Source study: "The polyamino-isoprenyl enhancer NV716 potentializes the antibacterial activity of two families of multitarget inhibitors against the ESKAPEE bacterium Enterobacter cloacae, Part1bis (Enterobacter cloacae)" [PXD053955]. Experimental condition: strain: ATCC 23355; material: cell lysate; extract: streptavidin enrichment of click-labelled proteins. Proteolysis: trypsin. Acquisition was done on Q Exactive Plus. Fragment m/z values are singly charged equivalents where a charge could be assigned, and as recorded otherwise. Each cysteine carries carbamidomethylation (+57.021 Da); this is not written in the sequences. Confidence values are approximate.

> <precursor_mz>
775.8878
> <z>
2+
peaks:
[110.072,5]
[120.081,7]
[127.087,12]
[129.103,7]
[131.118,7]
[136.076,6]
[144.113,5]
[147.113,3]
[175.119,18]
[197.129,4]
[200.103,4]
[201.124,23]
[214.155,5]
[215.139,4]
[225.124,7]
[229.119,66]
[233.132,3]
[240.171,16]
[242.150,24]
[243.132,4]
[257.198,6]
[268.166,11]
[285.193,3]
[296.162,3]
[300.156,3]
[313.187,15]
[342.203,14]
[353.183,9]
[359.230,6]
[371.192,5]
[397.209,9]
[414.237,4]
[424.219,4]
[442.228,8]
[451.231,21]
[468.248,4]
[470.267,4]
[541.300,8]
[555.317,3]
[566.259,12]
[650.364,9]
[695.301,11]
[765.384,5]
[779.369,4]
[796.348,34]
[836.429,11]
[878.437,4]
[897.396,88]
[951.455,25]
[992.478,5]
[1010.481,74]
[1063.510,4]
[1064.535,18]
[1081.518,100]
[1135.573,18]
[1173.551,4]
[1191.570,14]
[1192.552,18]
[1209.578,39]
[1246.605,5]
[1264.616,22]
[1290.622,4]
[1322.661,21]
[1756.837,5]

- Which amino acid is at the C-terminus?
  Arginine [R].

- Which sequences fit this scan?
  VELQALTTEDFER (near certain)

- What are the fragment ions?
  1081.518 (y9+), 897.396 (y7+), 1010.481 (y8+), 229.119 (b2+), 1209.578 (y10+), 796.348 (y6+), 242.150 (int(LQ)), 201.124 (a2+), 1322.661 (y11+), 451.231 (y3+), 1192.552 (y10-NH3+), 175.119 (y1+), 313.187 (int(LQA)), 1191.570 (y10-H2O+), 342.203 (b3+), 566.259 (y4+), 695.301 (y5+), 353.183 (int(ELQ-H2O)), 442.228 (int(ELQA)), 541.300 (b5+), 120.081 (immonium F), 992.478 (y8-H2O+), 371.192 (int(ELQ)), 214.155 (int(LQ-CO)), 1063.510 (y9-H2O+), 414.237 (int(QALT)), 215.139 (int(LT)), 200.103 (int(QA)), 470.267 (b4+), 197.129 (int(LT-H2O))

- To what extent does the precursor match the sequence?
  -0.9 ppm, based on a calculated m/z of 775.8885.

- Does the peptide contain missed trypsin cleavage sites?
  No, none.